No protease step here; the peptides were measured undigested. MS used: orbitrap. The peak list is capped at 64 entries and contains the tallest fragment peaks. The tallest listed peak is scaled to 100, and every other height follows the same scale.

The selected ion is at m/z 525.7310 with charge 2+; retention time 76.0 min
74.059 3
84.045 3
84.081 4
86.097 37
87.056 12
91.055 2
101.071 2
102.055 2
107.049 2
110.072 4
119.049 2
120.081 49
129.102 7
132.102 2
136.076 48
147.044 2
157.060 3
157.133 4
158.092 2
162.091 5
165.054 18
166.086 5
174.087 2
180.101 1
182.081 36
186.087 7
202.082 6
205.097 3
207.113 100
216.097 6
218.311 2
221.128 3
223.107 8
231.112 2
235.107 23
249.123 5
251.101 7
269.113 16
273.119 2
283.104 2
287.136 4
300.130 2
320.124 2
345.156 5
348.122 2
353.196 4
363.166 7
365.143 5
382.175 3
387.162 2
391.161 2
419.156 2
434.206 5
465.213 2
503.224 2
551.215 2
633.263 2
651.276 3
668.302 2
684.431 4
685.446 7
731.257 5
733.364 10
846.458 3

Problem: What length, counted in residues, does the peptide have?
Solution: Residues: 9.

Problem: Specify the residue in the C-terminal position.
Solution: Tyrosine (Y).

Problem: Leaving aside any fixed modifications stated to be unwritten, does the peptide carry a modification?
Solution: Nope.

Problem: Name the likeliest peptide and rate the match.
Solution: {"SFFTNANSY": 0.99}

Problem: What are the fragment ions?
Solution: [(74.059, "Imm-T"), (87.056, "Imm-N"), (120.081, "Imm-F"), (136.076, "Imm-Y"), (158.092, "internal NA-CO"), (174.087, "internal NS-CO"), (182.081, "y_1"), (186.087, "internal NA"), (202.082, "internal NS"), (207.113, "a_2"), (216.097, "internal TN"), (221.128, "internal FT-CO"), (231.112, "internal FT-H2O"), (235.107, "b_2"), (249.123, "internal FT"), (251.101, "y_2-H2O"), (269.113, "y_2"), (273.119, "internal ANS"), (287.136, "internal TNA"), (300.130, "internal NAN"), (345.156, "internal FTN-H2O"), (363.166, "internal FTN"), (365.143, "y_3-H2O"), (382.175, "b_3"), (387.162, "internal NANS"), (434.206, "internal FTNA"), (465.213, "b_4-H2O"), (651.276, "b_6-NH3"), (668.302, "b_6")]

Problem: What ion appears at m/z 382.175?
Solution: m/z 382.175: b_3, the first 3 residues (SFF), charge 1+.

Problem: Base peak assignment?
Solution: That peak, m/z 207.113, is a_2: the first 2 residues (SF), charge 1+, minus CO.